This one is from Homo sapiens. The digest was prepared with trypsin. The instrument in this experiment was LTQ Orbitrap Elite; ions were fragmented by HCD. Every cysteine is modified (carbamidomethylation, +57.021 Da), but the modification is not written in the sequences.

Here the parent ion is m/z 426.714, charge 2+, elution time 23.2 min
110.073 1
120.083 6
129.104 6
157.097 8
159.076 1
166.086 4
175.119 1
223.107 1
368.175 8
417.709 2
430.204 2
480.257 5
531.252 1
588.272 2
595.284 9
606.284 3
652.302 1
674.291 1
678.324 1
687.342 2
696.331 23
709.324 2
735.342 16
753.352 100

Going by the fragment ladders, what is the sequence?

Neutral precursor mass: 851.413 Da, from m/z 426.714 at charge 2+.

y ladder, starting at 19.018 for water plus a proton, read from the C-terminus:
y1 166.086: +147.068 = F
y2 223.107: +57.021 = G
y4 480.257: +257.150 = perhaps E + K, or R + T (order unknown)
y5 595.284: +115.027 = D
y6 696.331: +101.047 = T
y7 753.352: +57.021 = G
Interval from the last y ion to the full peptide (MH+): 99.07 = V

From the N-terminus, the b series, with one proton (1.007) as its origin:
b 157.097: +156.090 = perhaps R, or G + V (order unknown)
b 687.342: +530.245 = a gap, left open
Gap from the last b ion to MH+ - H2O: 147.07 = F

Combined: VGTD{257.150}GF. These steps give only the mass of each gap.

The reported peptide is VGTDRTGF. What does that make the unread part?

The gap of 257.150 is RT, calculated 257.149.
Calculated mass 851.414 Da; observed 851.413 Da.

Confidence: 99%
Peaks accounted for: 753.352 = y7; 696.331 = y6; 735.342 = y7-H2O; 595.284 = y5; 157.097 = b2; 368.175 = y7-H2O^2; 120.083 = imm(F); 129.104 = a2; 480.257 = y4; 166.086 = y1; 417.709 = parent-H2O^2; 430.204 = internal GTDR; 687.342 = b7; 159.076 = internal GT; 223.107 = y2; 678.324 = y6-H2O